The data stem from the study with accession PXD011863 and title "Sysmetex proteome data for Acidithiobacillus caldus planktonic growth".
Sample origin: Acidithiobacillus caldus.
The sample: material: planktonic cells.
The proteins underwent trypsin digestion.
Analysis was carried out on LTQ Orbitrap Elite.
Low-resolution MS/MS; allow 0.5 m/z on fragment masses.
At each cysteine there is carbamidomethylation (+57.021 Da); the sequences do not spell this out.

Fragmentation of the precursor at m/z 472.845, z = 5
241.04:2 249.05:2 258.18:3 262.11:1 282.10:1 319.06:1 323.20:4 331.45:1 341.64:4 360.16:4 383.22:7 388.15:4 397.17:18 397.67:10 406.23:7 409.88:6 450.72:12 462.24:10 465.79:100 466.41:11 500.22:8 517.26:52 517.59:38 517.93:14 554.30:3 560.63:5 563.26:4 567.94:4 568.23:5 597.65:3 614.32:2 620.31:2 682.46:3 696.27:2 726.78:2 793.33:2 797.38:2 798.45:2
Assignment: TRPEPTEPPKVEVSSTQHGQR
Probability: 0.90
Modifications: none | Formula: C99H162N32O35 | Monoisotopic mass: 2359.1880 Da | Matched intensity: 28%
Peaks accounted for: 258.18 b2, 360.16 y3, 397.17 b7-H2O++, 450.72 y8++, 466.41 b4-H2O, 500.22 y9++, 517.59 y14+++, 563.26 b5-H2O, 682.46 b6, 793.33 b7-H2O